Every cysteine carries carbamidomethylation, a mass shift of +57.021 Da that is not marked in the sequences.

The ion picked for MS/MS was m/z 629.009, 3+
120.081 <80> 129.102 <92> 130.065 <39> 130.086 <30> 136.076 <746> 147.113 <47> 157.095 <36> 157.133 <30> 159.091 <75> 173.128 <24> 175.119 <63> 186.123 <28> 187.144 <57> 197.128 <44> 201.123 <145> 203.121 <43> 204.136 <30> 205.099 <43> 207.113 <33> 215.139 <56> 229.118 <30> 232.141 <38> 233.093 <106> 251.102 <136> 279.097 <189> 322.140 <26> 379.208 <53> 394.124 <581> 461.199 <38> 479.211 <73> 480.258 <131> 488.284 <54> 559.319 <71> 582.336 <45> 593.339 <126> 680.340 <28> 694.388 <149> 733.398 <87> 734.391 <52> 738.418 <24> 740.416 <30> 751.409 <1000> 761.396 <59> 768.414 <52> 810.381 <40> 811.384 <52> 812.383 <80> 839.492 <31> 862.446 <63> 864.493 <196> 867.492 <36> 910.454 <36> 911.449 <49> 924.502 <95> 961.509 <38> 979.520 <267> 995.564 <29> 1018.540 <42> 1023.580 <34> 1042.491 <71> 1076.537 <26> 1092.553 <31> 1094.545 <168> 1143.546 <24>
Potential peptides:
  LSRPQWVGVTMAAGNLGK - probable, 90%
Modifications: none; Formula: C83H137N25O23S; Cleavages seen: 11 of 17; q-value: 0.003; Neutral mass: 1884.005 Da; Specificity: one end was not made by the enzyme; Stretches of unproven order: L1-S2, R3-Q5, M11-A12, G14-L16
Interpreted peaks: 129.10 -> y(1)-H2O; 130.09 -> y(1)-NH3; 147.11 -> y(1); 159.09 -> imm W; 173.13 -> a(2); 186.12 -> y(2)-H2O; 201.12 -> b(2); 204.14 -> y(2); 488.28 -> y(5); 559.32 -> y(6); 582.34 -> b(5); 740.42 -> a(6); 761.40 -> y(8); 768.41 -> b(6); 839.49 -> a(7); 862.45 -> y(9); 867.49 -> b(7); 924.50 -> b(8); 961.51 -> y(10); 1018.54 -> y(11); 1023.58 -> b(9)

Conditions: enzyme=trypsin. The instrument in this experiment was Q Exactive HF; ions were fragmented by HCD.